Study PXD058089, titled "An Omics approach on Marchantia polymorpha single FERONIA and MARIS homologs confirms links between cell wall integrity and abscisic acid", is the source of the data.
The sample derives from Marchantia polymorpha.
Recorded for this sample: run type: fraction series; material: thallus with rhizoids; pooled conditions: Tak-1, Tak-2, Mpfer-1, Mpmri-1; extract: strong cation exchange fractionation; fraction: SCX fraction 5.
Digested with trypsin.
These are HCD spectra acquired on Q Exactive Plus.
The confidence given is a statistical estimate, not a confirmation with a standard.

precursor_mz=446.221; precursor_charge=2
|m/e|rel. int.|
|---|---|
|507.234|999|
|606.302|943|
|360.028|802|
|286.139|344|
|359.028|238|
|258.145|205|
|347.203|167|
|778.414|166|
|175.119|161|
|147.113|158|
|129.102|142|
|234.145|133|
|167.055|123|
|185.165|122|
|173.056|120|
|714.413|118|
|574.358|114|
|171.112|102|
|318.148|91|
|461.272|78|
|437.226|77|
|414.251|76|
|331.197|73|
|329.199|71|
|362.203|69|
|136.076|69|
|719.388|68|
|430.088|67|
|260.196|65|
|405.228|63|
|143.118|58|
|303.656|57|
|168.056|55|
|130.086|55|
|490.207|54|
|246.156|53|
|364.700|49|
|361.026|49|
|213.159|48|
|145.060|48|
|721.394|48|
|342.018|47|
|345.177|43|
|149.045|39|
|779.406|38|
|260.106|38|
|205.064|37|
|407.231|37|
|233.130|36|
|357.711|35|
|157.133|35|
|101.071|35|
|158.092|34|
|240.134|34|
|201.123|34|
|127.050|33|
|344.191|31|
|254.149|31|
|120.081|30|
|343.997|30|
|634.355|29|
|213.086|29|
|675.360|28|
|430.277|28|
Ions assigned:
internal-GL-CO 143.118
a2 145.060
y1-NH3 158.092
internal-GL 171.112
b2 173.056
y1 175.119
internal-LV-CO 185.165
internal-LV 213.159
y2 246.156
a3 258.145
internal-VC[+57.0215] 260.106
b3 286.139
y5^2+ 303.656
y3 347.203
y4-NH3 490.207
y4 507.234
y5 606.302
y6 719.388
Leading candidate: DGLVC[+57.0215]TAR, 99%
PTMs: carbamidomethylation on C5
Chemical formula: C35H62N12O13S
Calculated mass: 890.4280 Da
Explained intensity: 49%
Backbone bonds with an ion: 6 of 7
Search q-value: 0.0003
From protein: Delta(24)-sterol reductase (AXG93_3544s1030, A0A176VRE0)
Taxon: Marchantia polymorpha
Precursor neutral mass: 890.427 Da
Order not shown by the fragments: D1-G2